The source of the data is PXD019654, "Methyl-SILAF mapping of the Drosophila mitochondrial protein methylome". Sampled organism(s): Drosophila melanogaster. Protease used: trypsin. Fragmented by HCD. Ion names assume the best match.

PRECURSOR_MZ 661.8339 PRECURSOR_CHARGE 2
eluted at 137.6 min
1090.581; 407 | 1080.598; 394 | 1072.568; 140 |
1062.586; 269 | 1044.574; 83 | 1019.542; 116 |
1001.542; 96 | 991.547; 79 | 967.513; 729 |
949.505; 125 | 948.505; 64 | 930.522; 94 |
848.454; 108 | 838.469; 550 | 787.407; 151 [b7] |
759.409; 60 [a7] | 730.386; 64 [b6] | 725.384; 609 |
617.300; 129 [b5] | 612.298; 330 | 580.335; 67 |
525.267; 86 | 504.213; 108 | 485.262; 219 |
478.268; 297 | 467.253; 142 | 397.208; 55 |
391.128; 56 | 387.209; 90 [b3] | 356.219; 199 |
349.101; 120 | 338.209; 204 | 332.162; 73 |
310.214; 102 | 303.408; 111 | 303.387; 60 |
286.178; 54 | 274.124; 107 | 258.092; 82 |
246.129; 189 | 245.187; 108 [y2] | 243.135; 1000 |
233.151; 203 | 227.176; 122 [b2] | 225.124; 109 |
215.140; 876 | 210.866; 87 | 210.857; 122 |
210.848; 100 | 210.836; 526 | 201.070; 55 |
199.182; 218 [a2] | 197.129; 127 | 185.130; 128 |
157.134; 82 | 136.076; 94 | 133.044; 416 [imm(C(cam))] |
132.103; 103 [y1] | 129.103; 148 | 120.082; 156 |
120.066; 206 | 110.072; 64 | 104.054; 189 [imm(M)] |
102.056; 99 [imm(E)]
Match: LIC[+57.0215]TELGMC[+57.0215]IL (0.90)
Theoretical neutral mass: 1321.6444 Da
Intensity explained: 14%
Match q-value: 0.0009
Organism: Drosophila melanogaster
Order not fixed by the main ion series: T4-E5, M8-C9